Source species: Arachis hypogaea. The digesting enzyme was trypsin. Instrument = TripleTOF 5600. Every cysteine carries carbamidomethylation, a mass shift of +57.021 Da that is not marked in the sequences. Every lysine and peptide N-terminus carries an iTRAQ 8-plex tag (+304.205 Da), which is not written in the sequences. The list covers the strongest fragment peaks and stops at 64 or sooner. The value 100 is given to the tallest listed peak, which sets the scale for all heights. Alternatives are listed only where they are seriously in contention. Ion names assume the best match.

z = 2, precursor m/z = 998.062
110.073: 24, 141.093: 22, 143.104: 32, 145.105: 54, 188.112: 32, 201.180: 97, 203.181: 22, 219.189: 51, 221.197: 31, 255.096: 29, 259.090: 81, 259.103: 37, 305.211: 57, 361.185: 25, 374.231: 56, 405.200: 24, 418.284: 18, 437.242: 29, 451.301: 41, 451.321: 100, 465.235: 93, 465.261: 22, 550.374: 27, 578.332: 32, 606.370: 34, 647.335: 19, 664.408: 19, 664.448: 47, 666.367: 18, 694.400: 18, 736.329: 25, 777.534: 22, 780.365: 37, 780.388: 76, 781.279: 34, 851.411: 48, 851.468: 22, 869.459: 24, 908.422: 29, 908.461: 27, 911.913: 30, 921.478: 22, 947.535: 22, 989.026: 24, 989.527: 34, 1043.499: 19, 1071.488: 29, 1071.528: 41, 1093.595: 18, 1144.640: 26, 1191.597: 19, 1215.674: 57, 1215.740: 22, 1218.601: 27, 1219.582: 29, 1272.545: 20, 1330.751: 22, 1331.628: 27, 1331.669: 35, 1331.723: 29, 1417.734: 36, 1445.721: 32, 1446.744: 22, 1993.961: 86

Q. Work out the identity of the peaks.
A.
a1	437.242
y1	451.321
b1	465.235
b2	578.332
y3	664.448
y4	777.534
b4	780.388
b5	851.411
b6	908.461
parent-H2O++	989.026
parent-NH3++	989.527
b7	1071.528
b8	1218.601
y9	1330.751
b9	1331.669
b10	1445.721

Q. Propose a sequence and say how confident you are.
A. CISDAGYFINVK [0.99]

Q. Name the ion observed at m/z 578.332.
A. That peak, m/z 578.332, is b2: the first 2 residues (CI), charge 1+.

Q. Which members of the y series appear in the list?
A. y1, y3, y4 and y9.